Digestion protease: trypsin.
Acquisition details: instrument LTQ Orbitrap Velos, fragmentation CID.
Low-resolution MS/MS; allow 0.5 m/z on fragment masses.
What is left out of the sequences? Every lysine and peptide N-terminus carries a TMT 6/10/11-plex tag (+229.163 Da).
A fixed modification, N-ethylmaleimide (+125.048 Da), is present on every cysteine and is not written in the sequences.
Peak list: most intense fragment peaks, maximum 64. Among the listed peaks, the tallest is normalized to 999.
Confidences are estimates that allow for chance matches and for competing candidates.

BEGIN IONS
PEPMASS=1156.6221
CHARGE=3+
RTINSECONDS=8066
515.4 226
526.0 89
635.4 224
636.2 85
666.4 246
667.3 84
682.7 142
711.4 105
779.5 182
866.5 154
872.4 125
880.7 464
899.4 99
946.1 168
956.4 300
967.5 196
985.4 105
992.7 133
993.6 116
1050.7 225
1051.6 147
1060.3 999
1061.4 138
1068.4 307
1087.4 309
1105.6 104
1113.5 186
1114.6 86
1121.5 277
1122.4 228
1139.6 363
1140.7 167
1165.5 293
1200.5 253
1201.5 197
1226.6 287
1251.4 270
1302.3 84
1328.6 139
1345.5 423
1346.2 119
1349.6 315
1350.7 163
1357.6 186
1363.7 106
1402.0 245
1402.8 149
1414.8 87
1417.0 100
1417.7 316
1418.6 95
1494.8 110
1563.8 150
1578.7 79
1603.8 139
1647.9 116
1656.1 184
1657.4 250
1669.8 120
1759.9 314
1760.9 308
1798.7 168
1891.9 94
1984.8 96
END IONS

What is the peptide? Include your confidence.
SYWLSTTAPLPMMPVAEEEIKPYISR - 0.99

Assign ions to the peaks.
635.4 (y5), 636.2 (y5 iso1), 666.4 (b3), 667.3 (b3 iso1), 682.7 (y9(2+)), 779.5 (b4), 866.5 (b5), 880.7 (y13(2+)), 946.1 (y14(2+)), 967.5 (b6), 992.7 (y6), 1060.3 (y16(2+)), 1068.4 (b7), 1105.6 (y7), 1121.5 (b8-H2O), 1122.4 (b8-H2O iso1), 1139.6 (b8), 1140.7 (b8 iso1), 1165.5 (y18(2+)), 1200.5 (y19(2+)), 1251.4 (y20(2+)), 1345.5 (y22(2+)), 1349.6 (b10), 1350.7 (b10 iso1), 1363.7 (y9), 1402.0 (y23(2+)), 1417.7 (b21(2+)), 1494.8 (y24(2+)), 1563.8 (y11), 1603.8 (b24(2+)), 1759.9 (y13), 1760.9 (y13 iso1)

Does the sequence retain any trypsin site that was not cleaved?
Zero missed sites.